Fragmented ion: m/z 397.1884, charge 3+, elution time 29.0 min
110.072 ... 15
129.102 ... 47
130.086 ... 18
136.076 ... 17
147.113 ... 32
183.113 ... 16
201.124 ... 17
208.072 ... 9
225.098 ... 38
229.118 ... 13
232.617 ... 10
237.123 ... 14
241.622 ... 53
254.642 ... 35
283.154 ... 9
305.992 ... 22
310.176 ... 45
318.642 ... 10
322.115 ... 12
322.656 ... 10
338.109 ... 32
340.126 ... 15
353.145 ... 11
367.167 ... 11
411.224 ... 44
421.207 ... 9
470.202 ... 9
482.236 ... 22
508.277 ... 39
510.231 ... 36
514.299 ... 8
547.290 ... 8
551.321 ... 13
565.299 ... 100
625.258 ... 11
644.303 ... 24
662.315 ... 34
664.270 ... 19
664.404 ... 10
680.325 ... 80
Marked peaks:
- y(1) +K, 147.113
- y(2) +Y, 310.176
- y(3) +T, 411.224
- y(4) +P, 508.277
- y(4)²⁺, 254.642
- y(5) +G, 565.299
- y(5)²⁺, 283.154
- y(6) +D, 680.325
- b(2) +SH, 225.098
- b(3) +D, 340.126
- b(5) +GL, 510.231
- b(6) +D, 625.258
- y(1)-H2O, 129.102
- y(1)-NH3, 130.086
- y(5)-H2O, 547.290
- y(6)-H2O, 662.315
- b(3)-H2O, 322.115
- b(7)-H2O, 664.270
- a(5), 482.236
- internal-LD-CO, 201.124
- internal-LD, 229.118
- immonium H, 110.072
- immonium Y, 136.076
Putative peptide: SHDGLDGPTYK
Estimated probability: 0.99
PTMs: none; Molecular formula: C51H76N14O19; Theoretical neutral mass: 1188.5411 Da; Matched intensity: 72%; Bond coverage: 8 of 10; Source protein: Proteasome activator complex subunit 3 (PSME3, P61289); Residues: 75-85; Protein's organism: Homo sapiens

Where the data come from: The sample was sourced from Homo sapiens. MS/MS fragmentation: HCD.